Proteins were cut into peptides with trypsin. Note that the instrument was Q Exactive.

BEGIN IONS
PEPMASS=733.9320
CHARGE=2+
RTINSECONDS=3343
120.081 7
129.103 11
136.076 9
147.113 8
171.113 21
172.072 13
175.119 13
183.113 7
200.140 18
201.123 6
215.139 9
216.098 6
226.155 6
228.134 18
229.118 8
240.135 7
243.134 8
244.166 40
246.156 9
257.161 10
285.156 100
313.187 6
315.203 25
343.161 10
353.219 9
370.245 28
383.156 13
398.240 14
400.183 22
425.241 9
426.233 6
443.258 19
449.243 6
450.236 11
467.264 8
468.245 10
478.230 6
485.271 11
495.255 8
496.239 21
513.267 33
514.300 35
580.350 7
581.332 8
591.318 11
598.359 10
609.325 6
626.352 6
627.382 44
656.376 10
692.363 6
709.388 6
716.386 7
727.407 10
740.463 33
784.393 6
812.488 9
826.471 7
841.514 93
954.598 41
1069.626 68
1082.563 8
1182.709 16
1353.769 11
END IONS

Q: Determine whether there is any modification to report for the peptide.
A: The answer is no.

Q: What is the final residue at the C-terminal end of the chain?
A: Lysine, i.e. K.

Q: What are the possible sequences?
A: IGNLDITIIAQAPK
Certainty: almost certain

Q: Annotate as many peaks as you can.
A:
y(1) +K: 147.11
y(2) +P: 244.17
y(3) +A: 315.20
y(4) +Q: 443.26
y(5) +A: 514.30
y(6) +I: 627.38
y(7) +I: 740.46
y(8) +T: 841.51
y(9) +I: 954.60
y(10) +D: 1069.63
y(11) +L: 1182.71
y(13) +GN: 1353.77
b(2) +IG: 171.11
b(3) +N: 285.16
b(4) +L: 398.24
b(5) +D: 513.27
b(6) +I: 626.35
y(1)-H2O: 129.10
y(2)-H2O: 226.16
y(4)-NH3: 426.23
b(5)-H2O: 495.26
b(5)-NH3: 496.24
b(6)-NH3: 609.33
b(7)-H2O: 709.39
a(3): 257.16
a(4): 370.25
a(5): 485.27
a(6): 598.36
internal GN: 172.07
internal NL-CO: 200.14
internal LD-CO: 201.12
internal IT: 215.14
internal NL: 228.13
internal LD: 229.12
internal IAQ: 313.19
internal NLD: 343.16
internal GNLD: 400.18

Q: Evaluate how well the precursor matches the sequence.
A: Calc. m/z 733.9325, error -0.7 ppm.

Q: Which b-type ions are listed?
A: b2, b3, b4, b5 and b6.

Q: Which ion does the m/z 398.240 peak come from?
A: The peak at m/z 398.240 comes from b(4), that is, the first 4 residues (IGNL), charge 1+.